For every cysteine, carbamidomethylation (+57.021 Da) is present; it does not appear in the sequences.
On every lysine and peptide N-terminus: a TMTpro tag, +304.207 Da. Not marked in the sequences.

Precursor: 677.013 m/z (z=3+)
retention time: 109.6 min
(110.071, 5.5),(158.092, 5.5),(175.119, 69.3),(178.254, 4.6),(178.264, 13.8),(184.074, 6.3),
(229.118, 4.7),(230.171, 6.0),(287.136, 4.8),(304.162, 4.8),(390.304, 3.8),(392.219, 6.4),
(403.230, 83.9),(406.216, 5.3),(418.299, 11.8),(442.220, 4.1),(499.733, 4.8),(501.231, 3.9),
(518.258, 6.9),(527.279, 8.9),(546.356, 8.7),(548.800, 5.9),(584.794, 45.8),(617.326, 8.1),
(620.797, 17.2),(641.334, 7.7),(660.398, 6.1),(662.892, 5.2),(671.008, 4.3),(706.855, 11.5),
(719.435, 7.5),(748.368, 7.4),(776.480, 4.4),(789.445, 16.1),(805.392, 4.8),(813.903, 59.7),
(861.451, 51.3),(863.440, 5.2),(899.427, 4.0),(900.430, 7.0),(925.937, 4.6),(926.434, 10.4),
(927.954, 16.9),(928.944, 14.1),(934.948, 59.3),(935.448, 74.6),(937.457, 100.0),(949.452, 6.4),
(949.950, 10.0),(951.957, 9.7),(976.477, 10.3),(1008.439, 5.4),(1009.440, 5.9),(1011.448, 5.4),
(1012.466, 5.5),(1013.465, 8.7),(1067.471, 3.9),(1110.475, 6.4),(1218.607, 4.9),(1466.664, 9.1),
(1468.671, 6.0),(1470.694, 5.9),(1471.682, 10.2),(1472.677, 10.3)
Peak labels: 175.119 -> y1 +R, 304.162 -> y2 +E, 403.230 -> y3 +V, 518.258 -> y4 +D, 617.326 -> y5 +V, 748.368 -> y6 +M, 861.451 -> y7 +L, 976.477 -> y8 +D, 620.797 -> y10^2 +IE[Cation:Na], 418.299 -> b1 +L, 546.356 -> b2 +Q, 660.398 -> b3 +N, 789.445 -> b4 +E, 158.092 -> y1-NH3, 287.136 -> y2-NH3, 501.231 -> y4-NH3, 1110.475 -> y9-NH3, 390.304 -> a1, 671.008 -> prec-H2O^3
Suggested sequence: LQNEIEDLMVDVER and a sodium ion in place of a proton (+21.982 Da), position not fixed by the fragments (confidence 0.90)

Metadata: Taxonomy: Mus musculus. The sample: material: heart. Digest: trypsin. The spectra come from Orbitrap Fusion Lumos, and fragmentation was by HCD.